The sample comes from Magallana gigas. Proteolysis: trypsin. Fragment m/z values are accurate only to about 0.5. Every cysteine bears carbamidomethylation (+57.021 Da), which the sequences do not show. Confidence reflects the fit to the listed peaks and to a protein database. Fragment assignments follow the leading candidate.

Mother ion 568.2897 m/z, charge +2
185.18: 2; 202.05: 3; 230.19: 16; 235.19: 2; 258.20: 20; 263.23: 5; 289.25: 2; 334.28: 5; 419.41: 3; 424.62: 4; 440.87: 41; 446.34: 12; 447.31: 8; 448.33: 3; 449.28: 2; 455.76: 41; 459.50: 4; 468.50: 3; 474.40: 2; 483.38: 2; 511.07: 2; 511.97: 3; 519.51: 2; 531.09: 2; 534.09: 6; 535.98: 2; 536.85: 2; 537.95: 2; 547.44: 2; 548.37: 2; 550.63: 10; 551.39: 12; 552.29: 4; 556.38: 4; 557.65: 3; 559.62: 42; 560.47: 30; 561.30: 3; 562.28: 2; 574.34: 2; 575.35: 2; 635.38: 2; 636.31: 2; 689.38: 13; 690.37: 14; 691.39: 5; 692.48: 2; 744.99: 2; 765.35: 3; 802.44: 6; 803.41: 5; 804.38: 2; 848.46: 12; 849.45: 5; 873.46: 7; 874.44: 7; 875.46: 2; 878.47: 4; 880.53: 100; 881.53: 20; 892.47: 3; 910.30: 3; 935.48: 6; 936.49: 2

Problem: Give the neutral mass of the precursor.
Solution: 1134.565 Da, where the mass equals 2 times (m/z − 1.00728).

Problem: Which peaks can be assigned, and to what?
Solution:
- 559.62: precursor-H2O++
- 690.37: b7
- 689.38: y7
- 446.34: y4
- 447.31: b4
- 873.46: y9
- 874.44: b9
- 802.44: y8
- 334.28: b3
- 691.39: b7 isotope
- 263.23: b2
- 556.38: y6-H2O
- 419.41: a4
- 448.33: b4 isotope
- 235.19: a2
- 574.34: y6
- 875.46: b9 isotope

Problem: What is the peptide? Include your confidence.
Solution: VYAIDGAPSSR
How sure: very high, 99%

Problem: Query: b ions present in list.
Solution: b2, b3, b4, b7 and b9.

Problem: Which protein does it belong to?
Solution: Neural-cadherin (CGI_10014372, K1Q7G7), residues 487 to 497; number of other genes with the same peptide: 1.